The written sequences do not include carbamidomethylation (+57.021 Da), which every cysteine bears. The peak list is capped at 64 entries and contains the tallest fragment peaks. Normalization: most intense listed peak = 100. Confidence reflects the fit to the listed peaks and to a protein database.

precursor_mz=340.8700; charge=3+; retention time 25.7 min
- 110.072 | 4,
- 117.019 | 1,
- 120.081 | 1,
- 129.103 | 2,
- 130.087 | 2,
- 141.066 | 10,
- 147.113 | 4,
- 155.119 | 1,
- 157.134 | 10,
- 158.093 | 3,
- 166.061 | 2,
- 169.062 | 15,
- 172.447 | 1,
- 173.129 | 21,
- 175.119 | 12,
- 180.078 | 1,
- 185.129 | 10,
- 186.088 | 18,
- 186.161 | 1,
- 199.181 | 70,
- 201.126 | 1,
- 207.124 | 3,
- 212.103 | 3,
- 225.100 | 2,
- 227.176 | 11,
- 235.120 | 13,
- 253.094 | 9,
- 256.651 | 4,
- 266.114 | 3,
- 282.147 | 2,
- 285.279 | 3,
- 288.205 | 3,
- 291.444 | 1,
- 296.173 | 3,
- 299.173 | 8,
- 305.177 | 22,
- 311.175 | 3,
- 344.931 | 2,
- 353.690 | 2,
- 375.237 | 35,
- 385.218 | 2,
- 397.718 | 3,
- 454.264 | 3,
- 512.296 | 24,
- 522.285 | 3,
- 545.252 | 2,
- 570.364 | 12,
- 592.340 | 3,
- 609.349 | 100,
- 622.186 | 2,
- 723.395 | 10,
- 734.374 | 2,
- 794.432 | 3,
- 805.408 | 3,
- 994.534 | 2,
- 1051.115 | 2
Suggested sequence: LLANPHSLR
Match confidence: almost certain
Formula: C45H77N15O12
Precursor mass error: +0.5 ppm
Explained intensity: 80%
Protein match: Ephrin type-A receptor 1 (EPHA1, P21709)
Labelled peaks: y(1) 175.119; y(2) 288.205; y(3) 375.237; y(4) 512.296; y(4) 2+ 256.651; y(5) 609.349; y(5) 2+ 305.177; y(6) 723.395; y(7) 794.432; y(7) 2+ 397.718; y(8) 2+ 454.264; b(2) 227.176; y(1)-NH3 158.093; y(5)-H2O 2+ 296.173; y(6)-NH3 2+ 353.690; a(2) 199.181; internal LA-CO 157.134; internal SL-CO 173.129; internal LA 185.129; internal AN 186.088; internal SL 201.126; internal PH-CO 207.124; internal NP 212.103; internal HS 225.100; internal PH 235.120; internal LAN 299.173; imm(H) 110.072

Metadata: The origin of the sample is Homo sapiens. Fragmentation was carried out by HCD.